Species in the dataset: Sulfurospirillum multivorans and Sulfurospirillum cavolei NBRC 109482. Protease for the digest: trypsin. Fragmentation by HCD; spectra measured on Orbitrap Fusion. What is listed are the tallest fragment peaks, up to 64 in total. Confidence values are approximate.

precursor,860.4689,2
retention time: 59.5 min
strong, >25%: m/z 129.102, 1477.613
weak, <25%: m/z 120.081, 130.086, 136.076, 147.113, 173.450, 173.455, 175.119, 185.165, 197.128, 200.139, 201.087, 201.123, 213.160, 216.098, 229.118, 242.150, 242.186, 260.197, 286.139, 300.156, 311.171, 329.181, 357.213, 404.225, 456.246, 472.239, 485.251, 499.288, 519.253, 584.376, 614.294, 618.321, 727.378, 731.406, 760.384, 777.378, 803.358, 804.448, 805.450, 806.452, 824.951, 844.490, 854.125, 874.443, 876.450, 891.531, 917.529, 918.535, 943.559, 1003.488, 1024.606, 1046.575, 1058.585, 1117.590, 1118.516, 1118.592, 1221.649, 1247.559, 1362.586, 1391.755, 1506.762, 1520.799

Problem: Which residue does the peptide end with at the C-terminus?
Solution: Arginine, symbol R.

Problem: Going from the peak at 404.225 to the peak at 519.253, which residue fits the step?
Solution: The separation is 115.028, consistent with aspartate (D) at residue mass 115.027.

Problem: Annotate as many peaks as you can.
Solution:
175.119,y1 +R
404.225,y4 +TAG
519.253,y5 +D
618.321,y6 +V
731.406,y7 +L
844.490,y8 +I
943.559,y9 +V
1058.585,y10 +D
1221.649,y11 +Y
1391.755,y13 +GL
1520.799,y14 +E
824.951,y15(2+) +K
200.139,b2 +AK
329.181,b3 +E
499.288,b5 +GL
777.378,b7 +YD
876.450,b8 +V
311.171,b3-H2O
300.156,internal EGL
136.076,imm Y

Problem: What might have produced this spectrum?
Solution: AKEGLYDVILVDTAGR
ID confidence: 99%